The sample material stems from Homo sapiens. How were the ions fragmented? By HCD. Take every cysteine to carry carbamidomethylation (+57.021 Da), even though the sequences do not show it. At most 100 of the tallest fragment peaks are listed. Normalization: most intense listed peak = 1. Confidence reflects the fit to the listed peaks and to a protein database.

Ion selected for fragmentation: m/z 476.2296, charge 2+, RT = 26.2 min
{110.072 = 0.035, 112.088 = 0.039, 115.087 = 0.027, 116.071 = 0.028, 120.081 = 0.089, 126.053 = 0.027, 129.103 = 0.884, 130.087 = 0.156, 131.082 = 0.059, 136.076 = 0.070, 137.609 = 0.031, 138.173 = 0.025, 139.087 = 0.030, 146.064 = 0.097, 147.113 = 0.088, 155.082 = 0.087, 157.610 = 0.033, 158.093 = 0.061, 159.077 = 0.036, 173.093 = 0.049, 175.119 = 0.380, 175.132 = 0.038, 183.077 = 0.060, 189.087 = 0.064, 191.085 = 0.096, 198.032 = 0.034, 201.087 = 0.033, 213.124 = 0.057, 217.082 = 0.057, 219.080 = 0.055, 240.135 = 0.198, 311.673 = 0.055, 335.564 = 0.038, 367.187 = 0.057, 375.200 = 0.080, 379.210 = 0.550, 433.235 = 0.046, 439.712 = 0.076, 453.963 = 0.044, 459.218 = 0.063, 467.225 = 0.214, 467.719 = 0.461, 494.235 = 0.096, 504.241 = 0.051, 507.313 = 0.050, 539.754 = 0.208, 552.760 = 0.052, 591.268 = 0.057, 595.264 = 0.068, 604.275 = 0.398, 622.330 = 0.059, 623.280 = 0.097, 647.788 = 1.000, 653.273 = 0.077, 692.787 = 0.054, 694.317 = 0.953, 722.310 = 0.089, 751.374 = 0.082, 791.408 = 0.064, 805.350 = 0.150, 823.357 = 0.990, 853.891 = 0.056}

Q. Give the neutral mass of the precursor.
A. Computed: 950.445 Da. Method: (m/z − 1.00728) × 2.

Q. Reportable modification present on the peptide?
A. None to report.

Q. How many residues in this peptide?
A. 8 amino acid residues.

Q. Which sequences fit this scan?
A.
1. KEAEDGFR: 99%

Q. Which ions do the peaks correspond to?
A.
ion	m/z
y7	823.357
y6	694.317
y3	379.210
p-NH3(2+)	467.719
y1	175.119
p-H2O(2+)	467.225
b2-H2O	240.135
y7-H2O	805.350
y5	623.280
y4	494.235
imm. F	120.081
y1-NH3	158.093
int(EA-H2O)	183.077
int(EA-CO)	173.093
imm. R-NH3	112.088
int(EA)	201.087

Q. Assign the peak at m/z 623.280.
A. For m/z 623.280, the assignment is y5: the last 5 residues (EDGFR), charge 1+.

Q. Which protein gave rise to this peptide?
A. Protein kinase C and casein kinase substrate in neurons protein 1 (PACSIN1, Q9BY11), residues 133 to 140; the same sequence is also encoded elsewhere (other genes: 1).

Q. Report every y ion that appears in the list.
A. y1, y3, y4, y5, y6 and y7.